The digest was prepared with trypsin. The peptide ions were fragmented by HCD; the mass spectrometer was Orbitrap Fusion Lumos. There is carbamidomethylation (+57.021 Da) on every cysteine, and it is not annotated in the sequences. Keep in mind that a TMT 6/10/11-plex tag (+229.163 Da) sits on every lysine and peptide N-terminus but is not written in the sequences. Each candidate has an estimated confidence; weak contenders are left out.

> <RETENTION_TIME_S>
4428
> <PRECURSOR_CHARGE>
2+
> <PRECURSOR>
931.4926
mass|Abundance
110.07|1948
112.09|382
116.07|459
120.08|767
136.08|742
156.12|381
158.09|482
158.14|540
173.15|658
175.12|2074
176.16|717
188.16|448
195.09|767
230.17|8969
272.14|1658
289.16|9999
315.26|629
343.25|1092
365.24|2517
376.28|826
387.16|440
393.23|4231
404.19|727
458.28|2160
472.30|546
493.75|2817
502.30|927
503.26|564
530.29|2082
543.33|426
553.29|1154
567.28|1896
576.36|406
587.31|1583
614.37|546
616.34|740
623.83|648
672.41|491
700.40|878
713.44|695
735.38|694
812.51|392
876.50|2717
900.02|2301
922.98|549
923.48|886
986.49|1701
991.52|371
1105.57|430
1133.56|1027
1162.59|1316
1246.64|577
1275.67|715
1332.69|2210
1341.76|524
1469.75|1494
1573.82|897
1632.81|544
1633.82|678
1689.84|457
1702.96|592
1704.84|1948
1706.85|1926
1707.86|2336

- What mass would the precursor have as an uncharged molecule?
  The m/z less the proton mass (1.00728), all multiplied by 2, is 1860.971 Da.

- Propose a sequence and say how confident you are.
  YHGLGNDFILVDNR (prob. 99%)

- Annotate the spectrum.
  - 110.07: imm. H
- 112.09: imm. R-NH3
- 120.08: imm. F
- 136.08: imm. Y
- 158.09: y1-NH3+
- 175.12: y1+
- 195.09: int HG
- 230.17: whole tag
- 272.14: y2-NH3+
- 289.16: y2+
- 365.24: a1+
- 387.16: y3-NH3+
- 393.23: b1+
- 404.19: y3+
- 493.75: b7++
- 502.30: a2+
- 503.26: y4+
- 530.29: b2+
- 553.29: y9++
- 567.28: b8++
- 587.31: b3+
- 616.34: y5+
- 623.83: b9++
- 672.41: a4+
- 700.40: b4+
- 735.38: y13++
- 876.50: y7+
- 922.98: precursor-NH3++
- 923.48: precursor-NH3++ isotope
- 986.49: b7+
- 991.52: y8+
- 1105.57: y9+
- 1133.56: b8+
- 1162.59: y10+
- 1246.64: b9+
- 1275.67: y11+
- 1332.69: y12+
- 1469.75: y13+
- 1573.82: b12+

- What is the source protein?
  Diaminopimelate epimerase (dapF, Q31LW2), residues 8 to 21.

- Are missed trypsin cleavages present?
  Count: 0.

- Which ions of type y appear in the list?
  y1, y2, y3, y4, y5, y7, y8, y9, y10, y11, y12 and y13.